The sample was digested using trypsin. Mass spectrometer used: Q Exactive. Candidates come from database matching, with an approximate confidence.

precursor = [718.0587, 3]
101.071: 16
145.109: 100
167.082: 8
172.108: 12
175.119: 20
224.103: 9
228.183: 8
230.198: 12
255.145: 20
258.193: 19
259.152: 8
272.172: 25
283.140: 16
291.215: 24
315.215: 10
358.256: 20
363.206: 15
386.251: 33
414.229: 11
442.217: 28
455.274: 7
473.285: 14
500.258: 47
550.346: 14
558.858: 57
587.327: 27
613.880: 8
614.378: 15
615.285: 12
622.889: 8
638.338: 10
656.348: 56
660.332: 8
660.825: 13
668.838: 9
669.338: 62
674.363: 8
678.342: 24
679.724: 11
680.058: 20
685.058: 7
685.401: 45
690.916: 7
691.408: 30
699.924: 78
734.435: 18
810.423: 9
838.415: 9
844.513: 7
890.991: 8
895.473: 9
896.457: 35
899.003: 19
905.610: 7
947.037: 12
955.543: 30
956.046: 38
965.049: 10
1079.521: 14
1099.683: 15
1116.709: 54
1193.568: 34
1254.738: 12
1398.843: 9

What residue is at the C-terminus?
Lysine, i.e. K.

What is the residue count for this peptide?
A total of 16 residues.

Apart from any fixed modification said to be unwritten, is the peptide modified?
Yes, as follows: an iTRAQ 4-plex tag on the N-terminus, phosphorylation on S6, an iTRAQ 4-plex tag on K14 and an iTRAQ 4-plex tag on K16.

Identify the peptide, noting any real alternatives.
(+144.10)-LGASNS(+79.97)PGQPNSVK(+144.10)RK(+144.10)
Match confidence: confident
Lower-ranked matches: none

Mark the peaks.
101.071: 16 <immonium Q>
145.109: 100 <whole tag>
167.082: 8 <none>
172.108: 12 <none>
175.119: 20 <none>
224.103: 9 <none>
228.183: 8 <none>
230.198: 12 <a1>
255.145: 20 <none>
258.193: 19 <b1>
259.152: 8 <none>
272.172: 25 <none>
283.140: 16 <int. PGQ>
291.215: 24 <y1>
315.215: 10 <b2>
358.256: 20 <a3>
363.206: 15 <none>
386.251: 33 <b3>
414.229: 11 <none>
442.217: 28 <none>
455.274: 7 <b4-H2O>
473.285: 14 <b4>
500.258: 47 <none>
550.346: 14 <y7-NH3^2>
558.858: 57 <y7^2>
587.327: 27 <b5>
613.880: 8 <y8-H2O^2>
614.378: 15 <y8-NH3^2>
615.285: 12 <none>
622.889: 8 <y8^2>
638.338: 10 <none>
656.348: 56 <b6-H3PO4>
660.332: 8 <none>
660.825: 13 <none>
668.838: 9 <none>
669.338: 62 <none>
674.363: 8 <none>
678.342: 24 <none>
679.724: 11 <none>
680.058: 20 <none>
685.058: 7 <none>
685.401: 45 <precursor-H3PO4^3>
690.916: 7 <y10-H2O^2>
691.408: 30 <y10-NH3^2>
699.924: 78 <y10^2>
734.435: 18 <y11-H3PO4^2>
810.423: 9 <b8-H3PO4>
838.415: 9 <none>
844.513: 7 <none>
890.991: 8 <none>
895.473: 9 <none>
896.457: 35 <none>
899.003: 19 <y15-H3PO4^2>
905.610: 7 <y5>
947.037: 12 <none>
955.543: 30 <none>
956.046: 38 <none>
965.049: 10 <none>
1079.521: 14 <none>
1099.683: 15 <y7-NH3>
1116.709: 54 <y7>
1193.568: 34 <none>
1254.738: 12 <none>
1398.843: 9 <y10>

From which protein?
RNA-binding protein 25 (Rbm25, B2RY56), residues 667 to 682.

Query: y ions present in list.
y1, y5, y7, y8 and y10.